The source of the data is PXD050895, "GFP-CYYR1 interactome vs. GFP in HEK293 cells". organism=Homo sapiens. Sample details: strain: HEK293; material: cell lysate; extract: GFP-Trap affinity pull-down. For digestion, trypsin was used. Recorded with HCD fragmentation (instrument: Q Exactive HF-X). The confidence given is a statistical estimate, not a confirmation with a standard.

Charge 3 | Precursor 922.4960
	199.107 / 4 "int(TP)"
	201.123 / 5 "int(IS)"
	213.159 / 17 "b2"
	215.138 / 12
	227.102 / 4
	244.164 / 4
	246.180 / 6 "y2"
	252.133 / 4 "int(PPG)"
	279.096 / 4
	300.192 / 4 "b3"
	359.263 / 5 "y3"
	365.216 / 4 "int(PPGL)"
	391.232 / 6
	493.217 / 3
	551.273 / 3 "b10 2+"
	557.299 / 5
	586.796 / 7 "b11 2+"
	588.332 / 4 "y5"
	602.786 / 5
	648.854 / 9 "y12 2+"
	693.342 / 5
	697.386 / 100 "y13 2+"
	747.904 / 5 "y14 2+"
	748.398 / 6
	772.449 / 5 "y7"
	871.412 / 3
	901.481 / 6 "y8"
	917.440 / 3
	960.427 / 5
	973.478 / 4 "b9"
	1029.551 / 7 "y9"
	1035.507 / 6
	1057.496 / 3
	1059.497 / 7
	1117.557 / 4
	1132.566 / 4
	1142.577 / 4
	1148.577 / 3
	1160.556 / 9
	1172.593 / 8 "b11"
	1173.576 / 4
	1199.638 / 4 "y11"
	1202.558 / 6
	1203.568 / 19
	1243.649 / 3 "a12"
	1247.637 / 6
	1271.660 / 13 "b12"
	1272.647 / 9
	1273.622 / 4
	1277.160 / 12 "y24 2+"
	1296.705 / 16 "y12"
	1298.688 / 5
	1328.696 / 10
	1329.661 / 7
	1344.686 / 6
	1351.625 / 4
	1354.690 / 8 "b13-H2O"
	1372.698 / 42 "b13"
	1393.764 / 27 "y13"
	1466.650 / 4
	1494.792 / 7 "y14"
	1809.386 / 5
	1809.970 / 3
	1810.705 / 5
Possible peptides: {"VISTTDAERQAVTPPGLQEAINDLVK": "almost certain, 99%"}
Theoretical neutral mass: 2764.4607 Da | Explained intensity: 63% | From protein: Phosphoacetylglucosamine mutase (PGM3, O95394) | Position in protein: 461-486 | Species: Homo sapiens